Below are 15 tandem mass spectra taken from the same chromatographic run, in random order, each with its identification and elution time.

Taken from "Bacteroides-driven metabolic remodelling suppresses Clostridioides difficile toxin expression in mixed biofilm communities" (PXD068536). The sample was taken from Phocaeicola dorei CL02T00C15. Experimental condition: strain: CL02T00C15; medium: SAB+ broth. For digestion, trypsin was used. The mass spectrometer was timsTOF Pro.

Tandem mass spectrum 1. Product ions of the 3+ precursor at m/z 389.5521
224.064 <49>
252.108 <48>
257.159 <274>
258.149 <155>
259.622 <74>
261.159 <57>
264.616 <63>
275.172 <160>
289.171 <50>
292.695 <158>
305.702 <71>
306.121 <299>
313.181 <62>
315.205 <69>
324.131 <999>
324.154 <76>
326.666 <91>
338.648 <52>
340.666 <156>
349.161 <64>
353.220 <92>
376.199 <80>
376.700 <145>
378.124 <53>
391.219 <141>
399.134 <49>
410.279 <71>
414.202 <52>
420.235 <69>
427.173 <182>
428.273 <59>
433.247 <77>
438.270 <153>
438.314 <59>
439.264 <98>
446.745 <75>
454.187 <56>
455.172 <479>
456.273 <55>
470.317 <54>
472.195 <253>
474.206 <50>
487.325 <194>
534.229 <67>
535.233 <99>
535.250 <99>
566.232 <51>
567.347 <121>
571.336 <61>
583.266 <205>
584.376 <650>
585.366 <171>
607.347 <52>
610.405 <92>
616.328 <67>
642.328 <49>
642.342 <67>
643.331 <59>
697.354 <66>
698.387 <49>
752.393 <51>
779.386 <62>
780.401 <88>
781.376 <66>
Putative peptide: HGEMKPVIQK, very high
Fragment annotation:
mz,ion
275.172,y2
487.325,y4
584.376,y5
292.695,y5^2
324.131,b3
455.172,b4
583.266,b5
340.666,b6^2
779.386,b7
446.745,b8^2
257.159,y2-H2O
258.149,y2-NH3
567.347,y5-NH3
306.121,b3-H2O
566.232,b5-NH3
438.270,int. PVIQ
tR = 19.5 min

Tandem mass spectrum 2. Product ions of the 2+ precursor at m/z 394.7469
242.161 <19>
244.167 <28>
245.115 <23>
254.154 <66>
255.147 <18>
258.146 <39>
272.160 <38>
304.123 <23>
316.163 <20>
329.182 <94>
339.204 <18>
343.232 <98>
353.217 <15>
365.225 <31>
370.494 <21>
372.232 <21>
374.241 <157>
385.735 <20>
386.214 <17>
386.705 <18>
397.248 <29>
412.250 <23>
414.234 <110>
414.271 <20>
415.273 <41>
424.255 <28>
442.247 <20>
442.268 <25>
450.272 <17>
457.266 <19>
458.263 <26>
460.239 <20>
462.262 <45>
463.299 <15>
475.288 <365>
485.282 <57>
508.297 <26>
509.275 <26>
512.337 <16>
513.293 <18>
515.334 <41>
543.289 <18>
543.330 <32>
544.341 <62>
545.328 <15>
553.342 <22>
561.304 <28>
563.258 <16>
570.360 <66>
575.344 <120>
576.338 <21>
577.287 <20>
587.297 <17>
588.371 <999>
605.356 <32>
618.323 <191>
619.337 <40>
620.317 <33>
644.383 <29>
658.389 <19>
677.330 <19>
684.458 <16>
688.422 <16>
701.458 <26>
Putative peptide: SILTGVAK, high
Fragment annotation:
mz,ion
374.241,y4
475.288,y5
588.371,y6
701.458,y7
458.263,y5-NH3
570.360,y6-H2O
397.248,b4-H2O
553.342,b6-H2O
385.735,p-H2O^2
258.146,int. TGV
272.160,int. LTG
329.182,int. TGVA
tR = 31.3 min

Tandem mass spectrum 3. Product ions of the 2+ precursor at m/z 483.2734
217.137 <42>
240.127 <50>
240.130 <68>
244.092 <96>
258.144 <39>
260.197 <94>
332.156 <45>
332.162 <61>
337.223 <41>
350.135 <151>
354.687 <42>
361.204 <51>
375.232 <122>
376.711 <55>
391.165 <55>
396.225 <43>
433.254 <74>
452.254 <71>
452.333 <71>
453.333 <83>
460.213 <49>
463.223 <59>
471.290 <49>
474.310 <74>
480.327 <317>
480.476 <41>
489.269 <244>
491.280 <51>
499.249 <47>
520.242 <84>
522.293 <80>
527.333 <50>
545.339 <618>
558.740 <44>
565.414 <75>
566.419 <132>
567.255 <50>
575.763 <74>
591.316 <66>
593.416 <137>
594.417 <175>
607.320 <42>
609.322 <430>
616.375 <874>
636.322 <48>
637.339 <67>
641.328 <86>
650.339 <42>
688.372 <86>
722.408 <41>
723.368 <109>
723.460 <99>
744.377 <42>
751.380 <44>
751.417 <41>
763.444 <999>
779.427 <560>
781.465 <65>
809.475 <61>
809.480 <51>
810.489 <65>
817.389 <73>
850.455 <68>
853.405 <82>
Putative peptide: TTFAGLSLR, very high
Fragment annotation:
mz,ion
375.232,y3
545.339,y5
616.375,y6
763.444,y7
591.316,b6
471.290,y4-NH3
527.333,y5-H2O
332.162,b3-H2O
258.144,int. GLS
Further peaks fit a co-eluting peptide: LRPLIESFGGVEK [z=3] - b4 480.327, y5 489.269, b5 593.416, y7 723.368, b7 809.480
tR = 42.1 min

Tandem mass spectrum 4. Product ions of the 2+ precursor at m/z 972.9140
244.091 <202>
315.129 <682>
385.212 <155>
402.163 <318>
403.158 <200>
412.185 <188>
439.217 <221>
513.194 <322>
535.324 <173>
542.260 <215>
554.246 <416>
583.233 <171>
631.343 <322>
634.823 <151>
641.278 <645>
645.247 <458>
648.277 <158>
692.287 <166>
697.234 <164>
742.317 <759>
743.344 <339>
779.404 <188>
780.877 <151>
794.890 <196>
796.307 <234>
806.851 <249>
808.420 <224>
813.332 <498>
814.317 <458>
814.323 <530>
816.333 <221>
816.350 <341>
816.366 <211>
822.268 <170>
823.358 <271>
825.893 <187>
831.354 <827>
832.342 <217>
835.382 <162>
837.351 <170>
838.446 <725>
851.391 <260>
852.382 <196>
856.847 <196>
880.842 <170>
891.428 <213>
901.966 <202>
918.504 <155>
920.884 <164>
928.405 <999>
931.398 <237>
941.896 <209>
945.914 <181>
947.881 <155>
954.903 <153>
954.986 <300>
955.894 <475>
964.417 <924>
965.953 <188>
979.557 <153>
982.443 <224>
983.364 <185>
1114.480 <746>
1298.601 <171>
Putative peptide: NEASENSVWWTSDEYK, very high
Fragment annotation:
mz,ion
439.217,y3
554.246,y4
641.278,y5
742.317,y6
928.405,y7
1114.480,y8
244.091,b2
315.129,b3
402.163,b4
645.247,b6
831.354,b8
806.851,y13-H2O^2
513.194,b5-H2O
813.332,b8-H2O
814.323,b8-NH3
964.417,p-NH3^2
tR = 43.0 min

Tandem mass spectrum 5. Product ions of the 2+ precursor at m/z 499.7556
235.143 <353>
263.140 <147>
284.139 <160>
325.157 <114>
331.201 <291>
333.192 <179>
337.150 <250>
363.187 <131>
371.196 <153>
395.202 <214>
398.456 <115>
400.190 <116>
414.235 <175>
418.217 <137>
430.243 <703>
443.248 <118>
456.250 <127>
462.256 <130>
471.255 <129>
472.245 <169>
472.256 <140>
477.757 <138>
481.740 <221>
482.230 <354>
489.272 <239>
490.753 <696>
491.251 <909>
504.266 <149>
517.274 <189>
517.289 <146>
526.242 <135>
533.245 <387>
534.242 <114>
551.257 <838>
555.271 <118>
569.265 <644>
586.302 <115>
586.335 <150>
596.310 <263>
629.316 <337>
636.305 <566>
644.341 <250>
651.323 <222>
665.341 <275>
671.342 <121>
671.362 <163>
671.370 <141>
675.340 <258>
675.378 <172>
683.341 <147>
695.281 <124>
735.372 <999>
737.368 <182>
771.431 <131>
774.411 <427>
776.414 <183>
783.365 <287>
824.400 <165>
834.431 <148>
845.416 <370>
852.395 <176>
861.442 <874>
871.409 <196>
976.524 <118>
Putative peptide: HSVASSPWK, very high
Fragment annotation:
mz,ion
333.192,y2
430.243,y3
517.274,y4
675.340,y6
774.411,y7
861.442,y8
395.202,b4
482.230,b5
569.265,b6
852.395,b8
551.257,b6-H2O
824.400,a8
490.753,p-H2O^2
tR = 23.9 min

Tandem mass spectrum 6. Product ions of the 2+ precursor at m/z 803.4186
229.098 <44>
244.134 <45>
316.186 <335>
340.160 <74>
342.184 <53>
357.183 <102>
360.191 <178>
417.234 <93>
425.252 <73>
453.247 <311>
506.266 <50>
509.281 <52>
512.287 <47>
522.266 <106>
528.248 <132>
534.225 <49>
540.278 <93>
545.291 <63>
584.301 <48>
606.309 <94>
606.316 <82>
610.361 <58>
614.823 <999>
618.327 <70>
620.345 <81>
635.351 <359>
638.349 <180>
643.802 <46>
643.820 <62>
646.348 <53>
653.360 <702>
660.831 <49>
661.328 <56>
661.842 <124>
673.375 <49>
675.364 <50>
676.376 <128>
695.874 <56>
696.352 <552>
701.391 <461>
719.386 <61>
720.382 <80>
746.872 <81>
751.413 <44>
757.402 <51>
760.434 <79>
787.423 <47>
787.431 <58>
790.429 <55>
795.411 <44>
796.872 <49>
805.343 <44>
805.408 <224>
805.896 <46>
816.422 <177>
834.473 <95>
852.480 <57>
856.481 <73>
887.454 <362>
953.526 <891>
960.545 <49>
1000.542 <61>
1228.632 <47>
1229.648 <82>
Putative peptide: ITYPMLADPTGALSR, very high
Fragment annotation:
mz,ion
701.391,y7
816.422,y8
887.454,y9
1000.542,y10
1228.632,y12
614.823,y12^2
696.352,y13^2
746.872,y14^2
719.386,b6
790.429,b7
606.309,y12-NH3^2
360.191,b3-H2O
342.184,int. PML
528.248,int. PMLAD
tR = 47.8 min

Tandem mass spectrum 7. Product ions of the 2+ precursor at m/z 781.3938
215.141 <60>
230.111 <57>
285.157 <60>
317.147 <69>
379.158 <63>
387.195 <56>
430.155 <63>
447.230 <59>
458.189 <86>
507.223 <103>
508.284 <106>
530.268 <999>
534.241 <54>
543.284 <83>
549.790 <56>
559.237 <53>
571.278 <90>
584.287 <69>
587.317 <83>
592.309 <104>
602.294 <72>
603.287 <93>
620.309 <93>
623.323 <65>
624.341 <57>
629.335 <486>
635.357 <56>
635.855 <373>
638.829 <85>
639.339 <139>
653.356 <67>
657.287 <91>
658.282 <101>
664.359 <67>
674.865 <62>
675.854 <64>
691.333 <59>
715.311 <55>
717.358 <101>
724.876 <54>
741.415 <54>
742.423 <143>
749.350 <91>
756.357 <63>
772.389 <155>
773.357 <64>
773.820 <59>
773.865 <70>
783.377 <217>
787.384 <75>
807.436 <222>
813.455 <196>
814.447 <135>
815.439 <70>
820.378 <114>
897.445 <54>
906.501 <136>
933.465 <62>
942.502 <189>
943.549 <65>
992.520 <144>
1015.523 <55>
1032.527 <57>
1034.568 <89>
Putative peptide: SFGSQIEAIVPSGNR, high
Fragment annotation:
mz,ion
530.268,y5
629.335,y6
742.423,y7
813.455,y8
942.502,y9
664.359,y13^2
379.158,b4
507.223,b5
620.309,b6
749.350,b7
820.378,b8
933.465,b9
1032.527,b10
602.294,b6-H2O
603.287,b6-NH3
1015.523,b10-NH3
592.309,a6
772.389,p-H2O^2
tR = 44.7 min

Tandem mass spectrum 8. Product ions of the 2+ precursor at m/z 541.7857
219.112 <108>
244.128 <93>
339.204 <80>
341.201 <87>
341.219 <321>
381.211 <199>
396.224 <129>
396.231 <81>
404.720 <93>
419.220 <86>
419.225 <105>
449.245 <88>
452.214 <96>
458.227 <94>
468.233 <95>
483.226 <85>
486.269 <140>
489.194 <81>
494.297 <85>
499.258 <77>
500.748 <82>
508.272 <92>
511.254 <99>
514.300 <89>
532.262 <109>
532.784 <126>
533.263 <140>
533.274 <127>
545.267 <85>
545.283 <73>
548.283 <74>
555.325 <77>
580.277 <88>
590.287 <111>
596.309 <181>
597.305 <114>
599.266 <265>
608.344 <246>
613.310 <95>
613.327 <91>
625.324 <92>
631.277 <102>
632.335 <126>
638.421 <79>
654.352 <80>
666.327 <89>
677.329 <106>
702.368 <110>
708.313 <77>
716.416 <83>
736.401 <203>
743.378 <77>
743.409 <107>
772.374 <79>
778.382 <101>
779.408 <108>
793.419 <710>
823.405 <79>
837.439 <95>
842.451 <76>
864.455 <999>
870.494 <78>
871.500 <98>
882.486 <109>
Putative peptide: AFAGQNISFK, very high
Fragment annotation:
mz,ion
381.211,y3
494.297,y4
608.344,y5
736.401,y6
793.419,y7
864.455,y8
219.112,b2
702.368,b7
772.374,b8-NH3
532.784,p-H2O^2
533.274,p-NH3^2
tR = 36.7 min

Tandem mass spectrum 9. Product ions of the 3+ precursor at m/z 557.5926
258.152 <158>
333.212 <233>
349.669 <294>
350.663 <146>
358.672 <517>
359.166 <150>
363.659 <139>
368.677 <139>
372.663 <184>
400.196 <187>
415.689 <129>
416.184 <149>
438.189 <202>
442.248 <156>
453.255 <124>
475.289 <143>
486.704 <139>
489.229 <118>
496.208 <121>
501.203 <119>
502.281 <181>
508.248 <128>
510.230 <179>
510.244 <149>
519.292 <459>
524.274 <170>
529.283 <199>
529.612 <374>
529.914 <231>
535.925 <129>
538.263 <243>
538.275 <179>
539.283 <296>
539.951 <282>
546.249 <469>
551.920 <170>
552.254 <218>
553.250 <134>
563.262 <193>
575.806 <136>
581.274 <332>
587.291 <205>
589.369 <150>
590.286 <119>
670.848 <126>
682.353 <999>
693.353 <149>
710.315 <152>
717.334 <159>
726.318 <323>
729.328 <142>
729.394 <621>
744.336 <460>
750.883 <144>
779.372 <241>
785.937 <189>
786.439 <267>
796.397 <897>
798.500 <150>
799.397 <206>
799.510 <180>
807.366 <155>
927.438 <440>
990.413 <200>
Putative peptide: EKHDAYMNYWSVK, very high
Fragment annotation:
mz,ion
333.212,y3
519.292,y4
682.353,y5
796.397,y6
927.438,y7
510.230,b4
744.336,b6
438.189,b7^2
779.372,y6-NH3
726.318,b6-H2O
363.659,b6-H2O^2
551.920,p-NH3^3
552.254,p-NH3^3+i
tR = 36.0 min

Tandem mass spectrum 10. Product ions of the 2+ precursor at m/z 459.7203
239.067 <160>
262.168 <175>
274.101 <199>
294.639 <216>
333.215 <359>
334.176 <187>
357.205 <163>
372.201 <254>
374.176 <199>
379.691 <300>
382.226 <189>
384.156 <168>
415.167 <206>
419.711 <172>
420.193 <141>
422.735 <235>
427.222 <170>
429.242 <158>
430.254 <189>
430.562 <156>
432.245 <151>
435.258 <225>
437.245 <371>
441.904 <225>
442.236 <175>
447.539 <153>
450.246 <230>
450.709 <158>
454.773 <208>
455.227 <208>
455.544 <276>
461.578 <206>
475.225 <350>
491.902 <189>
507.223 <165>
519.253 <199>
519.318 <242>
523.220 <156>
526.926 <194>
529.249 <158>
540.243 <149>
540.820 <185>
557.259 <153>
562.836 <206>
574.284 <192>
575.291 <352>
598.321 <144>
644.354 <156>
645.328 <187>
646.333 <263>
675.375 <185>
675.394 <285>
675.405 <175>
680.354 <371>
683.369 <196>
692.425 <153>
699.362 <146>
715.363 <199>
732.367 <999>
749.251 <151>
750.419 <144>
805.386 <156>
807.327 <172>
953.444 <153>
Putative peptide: GESAVNADR, high
Fragment annotation:
mz,ion
475.225,y4
574.284,y5
645.328,y6
732.367,y7
274.101,b3
557.259,y5-NH3
540.243,b6-H2O
450.709,p-H2O^2
tR = 16.2 min

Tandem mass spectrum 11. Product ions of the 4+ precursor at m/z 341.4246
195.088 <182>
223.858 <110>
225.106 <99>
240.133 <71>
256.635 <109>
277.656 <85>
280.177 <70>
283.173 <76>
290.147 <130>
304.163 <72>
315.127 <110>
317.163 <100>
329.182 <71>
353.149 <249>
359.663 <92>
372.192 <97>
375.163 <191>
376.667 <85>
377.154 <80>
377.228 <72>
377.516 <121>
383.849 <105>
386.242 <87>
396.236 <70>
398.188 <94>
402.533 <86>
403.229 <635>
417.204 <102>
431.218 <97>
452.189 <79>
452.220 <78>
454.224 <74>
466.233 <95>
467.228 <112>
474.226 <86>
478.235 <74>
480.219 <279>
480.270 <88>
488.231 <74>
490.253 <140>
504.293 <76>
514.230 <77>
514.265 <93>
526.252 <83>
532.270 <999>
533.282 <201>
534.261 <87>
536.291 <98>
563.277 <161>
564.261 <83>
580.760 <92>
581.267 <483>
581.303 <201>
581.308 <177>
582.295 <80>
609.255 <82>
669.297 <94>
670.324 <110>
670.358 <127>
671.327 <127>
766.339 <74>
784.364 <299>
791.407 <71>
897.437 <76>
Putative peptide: LTHNLDHELDR, very high
Fragment annotation:
mz,ion
290.147,y2
403.229,y3
532.270,y4
784.364,y6
897.437,y7
417.204,y10^3
466.233,b4
514.265,y4-H2O
766.339,y6-H2O
480.219,int. HNLD
tR = 24.2 min

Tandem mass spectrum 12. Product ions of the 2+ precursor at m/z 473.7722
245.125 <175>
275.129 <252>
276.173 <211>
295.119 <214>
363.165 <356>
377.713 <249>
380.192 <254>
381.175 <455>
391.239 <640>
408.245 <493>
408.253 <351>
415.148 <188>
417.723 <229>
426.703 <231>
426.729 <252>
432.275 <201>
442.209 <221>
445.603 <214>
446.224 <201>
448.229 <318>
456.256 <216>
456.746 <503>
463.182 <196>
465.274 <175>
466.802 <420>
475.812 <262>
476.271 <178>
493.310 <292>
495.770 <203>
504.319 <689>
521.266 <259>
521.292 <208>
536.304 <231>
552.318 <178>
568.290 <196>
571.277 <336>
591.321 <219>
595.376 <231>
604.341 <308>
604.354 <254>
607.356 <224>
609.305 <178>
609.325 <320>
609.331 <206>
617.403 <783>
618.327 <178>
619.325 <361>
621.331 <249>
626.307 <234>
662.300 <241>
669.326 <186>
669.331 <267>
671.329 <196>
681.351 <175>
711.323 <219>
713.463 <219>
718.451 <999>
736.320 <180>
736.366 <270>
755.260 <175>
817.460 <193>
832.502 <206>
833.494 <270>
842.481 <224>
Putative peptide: NNTIILMK, very high
Fragment annotation:
mz,ion
391.239,y3
504.319,y4
617.403,y5
718.451,y6
832.502,y7
tR = 37.0 min

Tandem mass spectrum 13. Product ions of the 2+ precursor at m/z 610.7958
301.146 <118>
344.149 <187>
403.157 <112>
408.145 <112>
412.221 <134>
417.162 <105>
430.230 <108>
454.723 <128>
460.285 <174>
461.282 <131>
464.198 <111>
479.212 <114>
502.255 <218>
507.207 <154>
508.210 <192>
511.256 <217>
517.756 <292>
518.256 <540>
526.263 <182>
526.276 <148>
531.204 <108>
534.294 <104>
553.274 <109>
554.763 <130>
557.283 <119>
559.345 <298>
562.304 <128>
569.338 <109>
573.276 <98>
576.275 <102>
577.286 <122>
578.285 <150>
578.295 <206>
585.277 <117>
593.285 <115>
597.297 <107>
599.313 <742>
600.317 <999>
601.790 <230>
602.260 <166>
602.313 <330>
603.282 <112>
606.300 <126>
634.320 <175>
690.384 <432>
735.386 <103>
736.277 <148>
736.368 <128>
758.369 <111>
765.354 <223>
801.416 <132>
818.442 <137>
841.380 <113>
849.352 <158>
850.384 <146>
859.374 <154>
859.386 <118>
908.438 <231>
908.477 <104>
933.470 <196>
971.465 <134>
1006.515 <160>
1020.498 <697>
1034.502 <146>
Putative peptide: AESDQMVEALK, very high
Fragment annotation:
mz,ion
559.345,y5
690.384,y6
818.442,y7
933.470,y8
1020.498,y9
531.204,b5
801.416,y7-NH3
601.790,p-H2O^2
tR = 33.9 min

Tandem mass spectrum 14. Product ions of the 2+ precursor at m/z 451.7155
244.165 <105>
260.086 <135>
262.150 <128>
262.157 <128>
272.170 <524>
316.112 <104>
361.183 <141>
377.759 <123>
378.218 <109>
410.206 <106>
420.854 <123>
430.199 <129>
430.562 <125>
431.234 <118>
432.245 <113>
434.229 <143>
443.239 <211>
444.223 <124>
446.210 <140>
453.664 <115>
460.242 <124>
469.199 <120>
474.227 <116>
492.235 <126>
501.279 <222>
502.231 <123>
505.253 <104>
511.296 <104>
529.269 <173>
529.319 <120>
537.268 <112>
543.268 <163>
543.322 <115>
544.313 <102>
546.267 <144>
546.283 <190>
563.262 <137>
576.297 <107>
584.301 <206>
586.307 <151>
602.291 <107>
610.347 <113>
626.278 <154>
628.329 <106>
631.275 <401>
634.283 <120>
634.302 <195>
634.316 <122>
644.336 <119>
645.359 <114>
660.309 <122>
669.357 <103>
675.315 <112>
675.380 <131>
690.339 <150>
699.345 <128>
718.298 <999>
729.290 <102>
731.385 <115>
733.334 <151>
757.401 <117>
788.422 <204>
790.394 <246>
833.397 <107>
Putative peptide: ALSEDDPR, high
Fragment annotation:
mz,ion
272.170,y2
502.231,y4
631.275,y5
718.298,y6
244.165,a3
tR = 19.2 min

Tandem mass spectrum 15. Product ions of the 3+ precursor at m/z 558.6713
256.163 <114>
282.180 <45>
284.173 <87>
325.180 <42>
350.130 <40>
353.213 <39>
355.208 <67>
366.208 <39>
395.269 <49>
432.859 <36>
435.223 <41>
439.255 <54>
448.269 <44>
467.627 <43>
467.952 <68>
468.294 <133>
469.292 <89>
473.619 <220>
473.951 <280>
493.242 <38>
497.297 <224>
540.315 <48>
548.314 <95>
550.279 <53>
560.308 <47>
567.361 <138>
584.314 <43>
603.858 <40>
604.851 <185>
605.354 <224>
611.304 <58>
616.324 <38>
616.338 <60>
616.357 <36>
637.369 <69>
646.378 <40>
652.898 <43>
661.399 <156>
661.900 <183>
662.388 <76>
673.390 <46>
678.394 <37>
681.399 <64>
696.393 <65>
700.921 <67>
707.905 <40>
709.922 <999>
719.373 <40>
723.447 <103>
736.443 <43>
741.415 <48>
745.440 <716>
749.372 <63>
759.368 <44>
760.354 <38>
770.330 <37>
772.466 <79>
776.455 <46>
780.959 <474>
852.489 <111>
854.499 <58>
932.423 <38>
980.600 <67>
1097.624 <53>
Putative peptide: IAAPLLDKEGVVIAHK, very high
Fragment annotation:
mz,ion
284.173,y2
355.208,y3
468.294,y4
567.361,y5
723.447,y7
852.489,y8
980.600,y9
548.314,y10^2
604.851,y11^2
661.399,y12^2
709.922,y13^2
473.619,y13^3
745.440,y14^2
497.297,y14^3
780.959,y15^2
256.163,b3
353.213,b4
603.858,b12^2
700.921,y13-H2O^2
736.443,y14-H2O^2
282.180,int. APL
439.255,int. PLLD
696.393,int. PLLDKE
473.951,y13^3+i
605.354,y11^2+i
661.900,y12^2+i
tR = 38.3 min